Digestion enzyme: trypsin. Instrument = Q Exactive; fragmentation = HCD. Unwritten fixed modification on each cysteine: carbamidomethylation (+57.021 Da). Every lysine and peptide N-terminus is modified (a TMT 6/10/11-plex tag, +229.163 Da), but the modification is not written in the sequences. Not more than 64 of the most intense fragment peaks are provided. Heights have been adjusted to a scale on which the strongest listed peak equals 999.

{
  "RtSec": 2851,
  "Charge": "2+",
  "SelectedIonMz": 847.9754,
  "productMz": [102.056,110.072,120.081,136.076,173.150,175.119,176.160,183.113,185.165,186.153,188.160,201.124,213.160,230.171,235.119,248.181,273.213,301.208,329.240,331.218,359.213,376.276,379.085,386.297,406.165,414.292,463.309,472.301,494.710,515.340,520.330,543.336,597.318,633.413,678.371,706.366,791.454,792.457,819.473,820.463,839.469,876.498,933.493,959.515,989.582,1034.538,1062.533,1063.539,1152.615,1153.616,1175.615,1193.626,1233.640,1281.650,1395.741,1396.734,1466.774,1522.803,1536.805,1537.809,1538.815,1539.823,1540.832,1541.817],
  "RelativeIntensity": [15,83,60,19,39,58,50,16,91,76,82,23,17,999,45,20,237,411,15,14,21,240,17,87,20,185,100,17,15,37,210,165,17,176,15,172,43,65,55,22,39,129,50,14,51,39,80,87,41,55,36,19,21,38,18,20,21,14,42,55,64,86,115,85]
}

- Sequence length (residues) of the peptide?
  The peptide is 12 residues long.

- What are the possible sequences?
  {"AIEM(diox)LGGELGSK": 0.90}

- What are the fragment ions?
  230.171 [whole tag], 301.208 [b(1)], 376.276 [y(1)], 273.213 [a(1)], 520.330 [y(3)], 414.292 [b(2)], 633.413 [y(4)], 706.366 [b(4)], 543.336 [b(3)], 876.498 [y(7)], 463.309 [y(2)], 386.297 [a(2)], 1063.539 [b(8) M+1], 1062.533 [b(8)], 819.473 [y(6)], 1153.616 [y(9) M+1], 989.582 [y(8)], 933.493 [b(7)], 1152.615 [y(9)], 839.469 [parent-NH3 2+], 1034.538 [a(8)], 1281.650 [y(10)], 515.340 [a(3)], 1175.615 [b(9)], 406.165 [IEM(diox) internal], 102.056 [imm(E)], 678.371 [a(4)]

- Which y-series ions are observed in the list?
  y1, y2, y3, y4, y6, y7, y8, y9 and y10.

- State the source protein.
  Fumarate hydratase, mitochondrial (Fh, P97807), residues 158 to 169.